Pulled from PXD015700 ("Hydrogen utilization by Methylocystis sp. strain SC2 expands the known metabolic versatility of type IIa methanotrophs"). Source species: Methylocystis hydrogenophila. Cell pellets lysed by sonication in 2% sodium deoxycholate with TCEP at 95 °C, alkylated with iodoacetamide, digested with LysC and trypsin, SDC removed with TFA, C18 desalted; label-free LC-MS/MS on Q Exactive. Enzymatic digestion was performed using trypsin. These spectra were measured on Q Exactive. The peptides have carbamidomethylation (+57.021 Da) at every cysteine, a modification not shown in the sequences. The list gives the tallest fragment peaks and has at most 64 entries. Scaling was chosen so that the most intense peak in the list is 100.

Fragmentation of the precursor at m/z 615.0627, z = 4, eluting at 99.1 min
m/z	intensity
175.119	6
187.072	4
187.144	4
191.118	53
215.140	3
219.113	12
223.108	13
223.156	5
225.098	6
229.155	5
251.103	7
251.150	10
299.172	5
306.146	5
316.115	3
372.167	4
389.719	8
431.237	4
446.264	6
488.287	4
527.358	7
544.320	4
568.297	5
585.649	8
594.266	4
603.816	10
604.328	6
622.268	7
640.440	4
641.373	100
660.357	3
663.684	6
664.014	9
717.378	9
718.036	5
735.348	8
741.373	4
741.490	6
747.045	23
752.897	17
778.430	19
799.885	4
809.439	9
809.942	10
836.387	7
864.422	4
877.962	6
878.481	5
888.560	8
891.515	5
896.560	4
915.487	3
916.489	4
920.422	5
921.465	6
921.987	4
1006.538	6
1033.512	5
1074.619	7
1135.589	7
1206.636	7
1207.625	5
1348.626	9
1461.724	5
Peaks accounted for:
  175.119 y1 +R
  431.237 y3 +QQ
  544.320 y4 +L
  641.373 y5 +P
  778.430 y6 +H
  389.719 y6++
  891.515 y7 +L
  446.264 y7++
  1006.538 y8 +D
  1135.589 y9 +E
  568.297 y9++
  1206.636 y10 +A
  603.816 y10++
  660.357 y11++ +I
  717.378 y12++ +N
  752.897 y13++ +A
  809.439 y14++ +L
  877.962 y15++ +H
  585.649 y15+++
  663.684 y17+++ +FS
  718.036 y18+++ +Y
  747.045 y19+++ +S
  219.113 b2 +AF
  306.146 b3 +S
  191.118 a2
  223.108 int. SY-CO
  223.156 int. HL-CO
  225.098 int. SH
  251.103 int. SY
  251.150 int. HL
  299.172 int. LAN
  316.115 int. AED
  372.167 int. FSH
  664.014 y17+++ isotope
  809.942 y14++ isotope
Putative peptide: AFSYFSHLANIAEDLHPLQQR (99%)
Modifications: none
Elemental formula: C112H165N31O32
Theoretical neutral mass: 2456.2237 Da
Matched intensity: 73%
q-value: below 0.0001
Residues whose order the peaks leave open: A1-F2, F5-S6